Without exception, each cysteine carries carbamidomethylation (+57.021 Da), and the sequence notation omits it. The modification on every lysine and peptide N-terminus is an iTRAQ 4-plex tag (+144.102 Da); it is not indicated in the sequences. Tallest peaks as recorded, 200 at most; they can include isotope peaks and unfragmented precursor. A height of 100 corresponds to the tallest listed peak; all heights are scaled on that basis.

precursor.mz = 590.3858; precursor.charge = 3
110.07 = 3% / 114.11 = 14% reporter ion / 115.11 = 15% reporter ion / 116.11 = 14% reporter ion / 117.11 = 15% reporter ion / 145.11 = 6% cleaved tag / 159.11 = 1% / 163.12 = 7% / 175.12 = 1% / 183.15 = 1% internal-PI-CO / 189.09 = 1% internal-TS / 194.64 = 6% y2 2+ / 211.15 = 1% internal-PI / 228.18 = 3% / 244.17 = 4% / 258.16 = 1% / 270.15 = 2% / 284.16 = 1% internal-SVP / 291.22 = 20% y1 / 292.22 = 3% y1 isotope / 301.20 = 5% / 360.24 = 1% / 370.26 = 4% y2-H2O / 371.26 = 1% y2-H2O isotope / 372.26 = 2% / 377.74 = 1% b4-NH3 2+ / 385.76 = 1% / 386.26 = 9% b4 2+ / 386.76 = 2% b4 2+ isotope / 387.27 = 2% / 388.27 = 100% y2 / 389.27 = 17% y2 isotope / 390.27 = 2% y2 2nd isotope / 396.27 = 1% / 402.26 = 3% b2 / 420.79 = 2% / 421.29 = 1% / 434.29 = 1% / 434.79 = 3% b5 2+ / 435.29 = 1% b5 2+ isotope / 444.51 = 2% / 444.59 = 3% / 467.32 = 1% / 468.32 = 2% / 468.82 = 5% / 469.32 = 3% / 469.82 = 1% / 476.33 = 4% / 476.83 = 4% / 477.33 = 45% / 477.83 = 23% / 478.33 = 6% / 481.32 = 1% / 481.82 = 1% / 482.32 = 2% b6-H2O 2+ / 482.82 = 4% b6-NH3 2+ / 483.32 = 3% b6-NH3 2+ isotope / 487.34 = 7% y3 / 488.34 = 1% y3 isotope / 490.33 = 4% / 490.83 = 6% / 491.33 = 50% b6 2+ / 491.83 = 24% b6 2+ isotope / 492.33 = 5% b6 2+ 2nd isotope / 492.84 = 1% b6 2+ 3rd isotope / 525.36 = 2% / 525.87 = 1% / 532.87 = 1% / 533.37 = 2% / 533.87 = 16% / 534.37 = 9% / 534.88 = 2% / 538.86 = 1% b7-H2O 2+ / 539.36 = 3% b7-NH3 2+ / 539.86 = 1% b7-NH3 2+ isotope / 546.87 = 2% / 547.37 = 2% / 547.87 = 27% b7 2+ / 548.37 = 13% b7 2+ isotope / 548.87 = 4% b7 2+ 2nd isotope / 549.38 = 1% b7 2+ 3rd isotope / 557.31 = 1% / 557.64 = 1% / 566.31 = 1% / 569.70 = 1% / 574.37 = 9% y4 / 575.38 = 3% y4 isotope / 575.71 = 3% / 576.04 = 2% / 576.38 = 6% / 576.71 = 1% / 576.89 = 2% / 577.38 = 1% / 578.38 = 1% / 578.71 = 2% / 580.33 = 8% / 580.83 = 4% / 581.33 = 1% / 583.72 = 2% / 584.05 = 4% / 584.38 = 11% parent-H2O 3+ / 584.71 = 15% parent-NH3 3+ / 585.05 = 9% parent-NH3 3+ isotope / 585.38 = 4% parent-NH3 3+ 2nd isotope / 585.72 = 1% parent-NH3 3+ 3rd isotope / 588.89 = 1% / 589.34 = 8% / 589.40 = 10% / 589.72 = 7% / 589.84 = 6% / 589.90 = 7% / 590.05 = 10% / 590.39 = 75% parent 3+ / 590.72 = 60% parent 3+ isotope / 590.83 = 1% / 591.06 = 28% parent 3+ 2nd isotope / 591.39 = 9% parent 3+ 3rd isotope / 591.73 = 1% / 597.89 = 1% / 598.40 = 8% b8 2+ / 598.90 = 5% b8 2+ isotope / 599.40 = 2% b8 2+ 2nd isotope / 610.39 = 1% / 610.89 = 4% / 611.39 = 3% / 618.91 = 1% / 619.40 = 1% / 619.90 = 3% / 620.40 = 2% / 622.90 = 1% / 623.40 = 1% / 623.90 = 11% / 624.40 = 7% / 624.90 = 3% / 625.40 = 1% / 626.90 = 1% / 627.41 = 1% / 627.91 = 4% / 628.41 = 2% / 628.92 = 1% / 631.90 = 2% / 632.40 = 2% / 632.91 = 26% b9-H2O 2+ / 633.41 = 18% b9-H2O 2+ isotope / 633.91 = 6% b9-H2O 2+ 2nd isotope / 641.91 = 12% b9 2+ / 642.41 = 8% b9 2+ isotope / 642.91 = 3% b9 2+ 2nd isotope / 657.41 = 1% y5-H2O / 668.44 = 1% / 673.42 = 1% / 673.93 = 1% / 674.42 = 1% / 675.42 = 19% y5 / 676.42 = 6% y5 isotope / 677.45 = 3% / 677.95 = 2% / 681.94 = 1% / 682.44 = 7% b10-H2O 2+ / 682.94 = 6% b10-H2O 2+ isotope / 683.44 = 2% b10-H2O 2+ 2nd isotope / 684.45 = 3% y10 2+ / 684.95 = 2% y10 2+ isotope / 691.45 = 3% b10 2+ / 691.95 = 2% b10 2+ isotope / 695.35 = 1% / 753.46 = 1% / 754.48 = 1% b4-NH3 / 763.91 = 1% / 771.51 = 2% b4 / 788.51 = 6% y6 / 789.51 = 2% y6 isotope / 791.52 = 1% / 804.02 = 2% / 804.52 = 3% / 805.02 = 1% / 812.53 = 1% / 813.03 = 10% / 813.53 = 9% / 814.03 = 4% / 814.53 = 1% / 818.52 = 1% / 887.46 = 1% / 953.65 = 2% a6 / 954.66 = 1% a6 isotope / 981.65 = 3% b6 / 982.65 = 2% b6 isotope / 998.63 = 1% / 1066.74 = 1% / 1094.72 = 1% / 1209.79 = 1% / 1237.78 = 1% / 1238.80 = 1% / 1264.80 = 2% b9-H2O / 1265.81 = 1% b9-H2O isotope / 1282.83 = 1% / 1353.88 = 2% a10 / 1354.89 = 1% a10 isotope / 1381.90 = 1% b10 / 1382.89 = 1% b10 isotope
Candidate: TRPKPIITSVPK (prob. 0.99)
PTMs: only the fixed ones | Chemical formula: C73[13C]9H145N20[15N]3O19 | Bond coverage: 9 of 11 | From protein: Chromosome transmission fidelity protein 8 homolog (CHTF8, P0CG13) | Location: 108-119 | Organism: Homo sapiens | Observed mass: 1768.136 Da

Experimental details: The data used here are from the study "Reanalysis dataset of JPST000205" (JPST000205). Organism: Homo sapiens. The peptides come from proteins digested with trypsin. Mass spectrometer used: LTQ Orbitrap Velos.